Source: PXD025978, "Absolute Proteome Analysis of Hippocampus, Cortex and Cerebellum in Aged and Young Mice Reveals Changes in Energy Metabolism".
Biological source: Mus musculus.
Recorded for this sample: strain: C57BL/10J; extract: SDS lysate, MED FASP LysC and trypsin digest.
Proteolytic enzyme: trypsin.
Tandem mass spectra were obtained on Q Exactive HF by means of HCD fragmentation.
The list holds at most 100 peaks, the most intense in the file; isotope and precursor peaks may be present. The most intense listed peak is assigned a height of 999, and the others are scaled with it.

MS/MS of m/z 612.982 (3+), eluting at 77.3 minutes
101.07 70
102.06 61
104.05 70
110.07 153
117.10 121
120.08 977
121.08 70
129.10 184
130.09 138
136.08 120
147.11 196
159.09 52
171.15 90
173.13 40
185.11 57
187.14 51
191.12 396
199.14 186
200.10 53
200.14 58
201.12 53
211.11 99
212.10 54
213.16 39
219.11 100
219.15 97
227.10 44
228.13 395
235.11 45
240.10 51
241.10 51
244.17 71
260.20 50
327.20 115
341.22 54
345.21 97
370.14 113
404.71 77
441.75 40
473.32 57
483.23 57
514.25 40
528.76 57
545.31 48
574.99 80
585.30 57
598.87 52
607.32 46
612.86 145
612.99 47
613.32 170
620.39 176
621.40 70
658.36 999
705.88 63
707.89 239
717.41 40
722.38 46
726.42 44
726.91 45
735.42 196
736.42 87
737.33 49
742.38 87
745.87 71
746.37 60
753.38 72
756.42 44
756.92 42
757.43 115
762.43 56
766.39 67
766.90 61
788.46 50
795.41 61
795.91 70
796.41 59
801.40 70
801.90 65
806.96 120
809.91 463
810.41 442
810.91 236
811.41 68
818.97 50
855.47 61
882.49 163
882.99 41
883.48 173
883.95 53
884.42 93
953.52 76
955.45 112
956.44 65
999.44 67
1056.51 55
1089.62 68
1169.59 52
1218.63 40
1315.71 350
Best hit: AFSYRQMAFDFARVK (confidence 99%)
PTMs: none; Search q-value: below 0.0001; Neutral mass: 1835.924 Da; Order not shown by the fragments: A1-F2, Y4-Q6, A12-V14
Fragment annotation: imm(Q) (101.07); imm(M) (104.05); imm(F) (120.08); imm(F) isotope (121.08); y1-H2O (129.10); y1-NH3 (130.09); imm(Y) (136.08); y1 (147.11); a2 (191.12); b2 (219.11); y7 2+ (441.75); y4 (473.32); y5 (620.39); y5 isotope (621.40); y6-H2O (717.41); y6 (735.42); y6 isotope (736.42); b6 (753.38); y12 2+ (766.39); y12 2+ isotope (766.90); y13-NH3 2+ (801.40); y13-NH3 2+ isotope (801.90); y13 2+ (809.91); y13 2+ isotope (810.41); y13 2+ 2nd isotope (810.91); y13 2+ 3rd isotope (811.41); y7 (882.49); y8 (953.52); b8 (955.45); b8 isotope (956.44)